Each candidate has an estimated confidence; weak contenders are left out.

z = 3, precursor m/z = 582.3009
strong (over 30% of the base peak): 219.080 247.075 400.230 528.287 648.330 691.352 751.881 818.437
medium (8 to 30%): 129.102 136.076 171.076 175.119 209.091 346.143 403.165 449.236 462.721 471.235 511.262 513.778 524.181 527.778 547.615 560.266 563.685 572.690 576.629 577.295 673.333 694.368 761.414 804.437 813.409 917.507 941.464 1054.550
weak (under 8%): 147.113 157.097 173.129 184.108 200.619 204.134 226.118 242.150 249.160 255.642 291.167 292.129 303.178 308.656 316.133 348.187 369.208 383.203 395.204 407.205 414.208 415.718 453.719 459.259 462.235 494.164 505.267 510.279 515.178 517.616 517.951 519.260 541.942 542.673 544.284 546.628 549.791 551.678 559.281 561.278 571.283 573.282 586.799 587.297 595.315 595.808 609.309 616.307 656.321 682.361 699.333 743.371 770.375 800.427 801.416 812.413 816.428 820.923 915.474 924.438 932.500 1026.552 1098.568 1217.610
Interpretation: NKDRPAMQLYQPGAR, 90%
Molecular formula: C74H121N25O22S
Backbone bonds with an ion: 11 of 14
Neutral mass: 1743.881 Da
Order not shown by the fragments: R4-A6, G13-A14
Interpreted peaks:
136.076 → Y immonium
171.076 → b3-NH3++
175.119 → y1+
200.619 → y4++
226.118 → b2-NH3+
242.150 → internal QL
292.129 → internal YQ
303.178 → y3+
383.203 → y4-NH3+
400.230 → y4+
407.205 → b7++
462.721 → b8-NH3++
471.235 → b8++
511.262 → y5-NH3+
519.260 → b9-NH3++
527.778 → b9++
528.287 → y5+
544.284 → y14+++
559.281 → y10-NH3++
576.629 → parent-NH3+++
609.309 → b10++
673.333 → b11++
682.361 → b6+
691.352 → y6+
694.368 → y12++
743.371 → y13-NH3++
751.881 → y13++
804.437 → y7+
813.409 → b7+
915.474 → y8-NH3+
924.438 → b8-NH3+
932.500 → y8+
941.464 → b8+
1026.552 → a9+
1054.550 → b9+
1217.610 → b10+

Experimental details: Derived from Homo sapiens. The sample was digested using trypsin. Frag. method: HCD.